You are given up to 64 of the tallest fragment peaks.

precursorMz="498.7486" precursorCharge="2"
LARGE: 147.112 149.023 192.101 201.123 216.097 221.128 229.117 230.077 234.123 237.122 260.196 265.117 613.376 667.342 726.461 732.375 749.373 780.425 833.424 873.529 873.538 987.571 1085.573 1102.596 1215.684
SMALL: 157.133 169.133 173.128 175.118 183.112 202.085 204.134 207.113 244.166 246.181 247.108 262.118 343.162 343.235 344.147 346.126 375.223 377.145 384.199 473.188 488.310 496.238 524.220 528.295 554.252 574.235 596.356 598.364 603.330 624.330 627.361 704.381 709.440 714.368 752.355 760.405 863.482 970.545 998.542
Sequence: YTEDLDIK
Estimated confidence: 0.99
PTMs: none
Chemical formula: C44H69N9O17
Theoretical neutral mass: 995.4811 Da
Explained intensity: 23%
Bond coverage: 7 of 7
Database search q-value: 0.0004
Protein's organism: Homo sapiens
Observed mass: 995.483 Da
Fragment annotation:
147.112  y1+
260.196  y2+
375.223  y3+
488.310  y4+
603.330  y5+
732.375  y6+
833.424  y7+
265.117  b2+
714.368  y6-H2O+
247.108  b2-H2O+
237.122  a2+
344.147  int(DLD)
346.126  int(TED)
473.188  int(EDLD)

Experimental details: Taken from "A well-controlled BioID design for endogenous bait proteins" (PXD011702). The specimen is from Homo sapiens. Sample details: strain: HCT116; material: cells; treatment: doxorubicin and biotin; dose: doxorubicin 1 µM; biotin 50 µM; time: 24 h; medium: McCoy's 5A with dialyzed FBS; extract: streptavidin enrichment of biotinylated proteins. enzyme=trypsin. The instrument used was Q Exactive. Fragment m/z values are singly charged equivalents where a charge could be assigned, and as recorded otherwise.